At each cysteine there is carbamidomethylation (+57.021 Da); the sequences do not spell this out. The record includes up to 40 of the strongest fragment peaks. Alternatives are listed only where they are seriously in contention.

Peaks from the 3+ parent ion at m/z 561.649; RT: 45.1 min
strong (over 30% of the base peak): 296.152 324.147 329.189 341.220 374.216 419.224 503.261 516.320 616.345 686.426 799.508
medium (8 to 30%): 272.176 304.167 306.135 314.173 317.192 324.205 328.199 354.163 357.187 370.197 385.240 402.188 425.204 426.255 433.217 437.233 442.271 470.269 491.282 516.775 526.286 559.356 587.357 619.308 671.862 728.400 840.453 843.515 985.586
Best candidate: VQIEALRQELEGAAR, 0.99
Mods: none
Elemental formula: C71H123N23O24
Monoisotopic mass: 1681.9111 Da
Bonds covered: 8 of 14
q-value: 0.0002
Organism: Hordeum vulgare
Neutral mass: 1681.925 Da
Annotation:
317.192,y3
374.216,y4
503.261,y5
616.345,y6
437.233,y8++
671.862,y12++
728.400,y13++
341.220,b3
470.269,b4
357.187,y4-NH3
442.271,a4
314.173,int. IEA

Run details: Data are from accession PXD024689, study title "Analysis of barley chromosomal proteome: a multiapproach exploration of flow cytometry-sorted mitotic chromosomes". The sample derives from Hordeum vulgare. Formaldehyde-fixed flow-sorted chromosomes were decrosslinked by heat, DNA digested by nuclease, proteins digested with trypsin in-gel or in-solution, peptides fractionated by SCX or reversed-phase microgradient, then nanoLC-MS/MS on a maXis UHR-Q-TOF, top-5 data-dependent CID. Sample details: strain: Morex. The proteins underwent trypsin digestion. The instrument was maXis.